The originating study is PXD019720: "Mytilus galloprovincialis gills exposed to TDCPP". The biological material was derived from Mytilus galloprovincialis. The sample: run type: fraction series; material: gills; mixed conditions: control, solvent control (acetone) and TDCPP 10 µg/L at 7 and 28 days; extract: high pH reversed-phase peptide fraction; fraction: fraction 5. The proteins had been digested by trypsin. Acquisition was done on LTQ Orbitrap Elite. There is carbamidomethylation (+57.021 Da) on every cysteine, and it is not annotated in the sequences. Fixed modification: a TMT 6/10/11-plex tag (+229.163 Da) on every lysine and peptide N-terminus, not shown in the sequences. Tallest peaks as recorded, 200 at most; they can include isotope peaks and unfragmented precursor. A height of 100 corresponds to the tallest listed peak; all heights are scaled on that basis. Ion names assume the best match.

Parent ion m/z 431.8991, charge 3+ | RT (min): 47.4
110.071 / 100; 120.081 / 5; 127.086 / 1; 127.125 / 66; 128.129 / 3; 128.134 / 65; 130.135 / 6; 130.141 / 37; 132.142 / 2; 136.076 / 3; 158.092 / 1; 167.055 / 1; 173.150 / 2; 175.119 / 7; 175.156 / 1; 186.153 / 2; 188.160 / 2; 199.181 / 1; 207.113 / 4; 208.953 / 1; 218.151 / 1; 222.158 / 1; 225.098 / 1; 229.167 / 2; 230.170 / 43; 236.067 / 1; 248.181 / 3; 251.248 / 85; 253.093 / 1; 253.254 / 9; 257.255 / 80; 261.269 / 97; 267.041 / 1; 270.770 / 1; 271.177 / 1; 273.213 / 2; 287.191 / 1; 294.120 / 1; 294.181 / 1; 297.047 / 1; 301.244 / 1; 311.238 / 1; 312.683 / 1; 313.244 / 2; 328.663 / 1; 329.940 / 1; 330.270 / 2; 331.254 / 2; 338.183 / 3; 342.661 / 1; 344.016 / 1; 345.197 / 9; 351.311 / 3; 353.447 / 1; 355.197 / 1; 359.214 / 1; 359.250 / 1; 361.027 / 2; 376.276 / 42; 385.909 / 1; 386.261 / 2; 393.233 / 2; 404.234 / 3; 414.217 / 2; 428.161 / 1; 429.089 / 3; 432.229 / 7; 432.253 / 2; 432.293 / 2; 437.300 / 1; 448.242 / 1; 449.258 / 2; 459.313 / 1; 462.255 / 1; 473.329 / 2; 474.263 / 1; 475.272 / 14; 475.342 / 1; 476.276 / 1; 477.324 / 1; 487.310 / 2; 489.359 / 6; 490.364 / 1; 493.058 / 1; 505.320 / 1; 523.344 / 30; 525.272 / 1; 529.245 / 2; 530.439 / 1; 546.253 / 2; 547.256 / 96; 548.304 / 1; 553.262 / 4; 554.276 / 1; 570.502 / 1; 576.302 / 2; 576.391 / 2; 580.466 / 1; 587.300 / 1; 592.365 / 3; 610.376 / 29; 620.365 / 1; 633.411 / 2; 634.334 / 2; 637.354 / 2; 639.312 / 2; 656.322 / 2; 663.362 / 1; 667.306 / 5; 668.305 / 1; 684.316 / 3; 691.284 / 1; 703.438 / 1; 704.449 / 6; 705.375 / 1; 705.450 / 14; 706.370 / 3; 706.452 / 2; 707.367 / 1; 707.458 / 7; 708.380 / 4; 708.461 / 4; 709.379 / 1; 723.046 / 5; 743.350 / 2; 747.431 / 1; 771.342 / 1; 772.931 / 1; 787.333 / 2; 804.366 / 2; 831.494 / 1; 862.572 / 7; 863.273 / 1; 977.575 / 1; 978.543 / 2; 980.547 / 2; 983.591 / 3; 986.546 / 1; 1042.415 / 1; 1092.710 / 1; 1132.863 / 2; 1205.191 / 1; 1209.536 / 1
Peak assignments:
376.276	y1 +K
523.344	y2 +F
610.376	y3 +S
747.431	y4 +H
345.197	b1 +D
547.256	b3 +SD
684.316	b4 +H
342.661	b4(2+)
771.342	b5 +S
359.250	y1-17
592.365	y3-18
414.217	b2-18
529.245	b3-18
404.234	a2
656.322	a4
743.350	a5
110.071	immonium H
120.081	immonium F
230.170	cleaved tag
127.125	reporter ion
128.129	reporter ion
128.134	reporter ion
130.135	reporter ion
130.141	reporter ion
Peptide: DSDHSFK [0.98]
Mods: only the fixed ones | Molecular formula: C51[13C]8H90N12[15N]2O18 | Mass error: -0.9 ppm | Intensity explained: 52% | Backbone bonds with an ion: 5 of 6 | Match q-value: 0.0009 | Source protein: Lipocalin/cytosolic fatty-acid binding domain-containing protein (MGAL_10B027096, A0A8B6F9U2) | Position in protein: 64-70 | Neutral mass: 1292.675 Da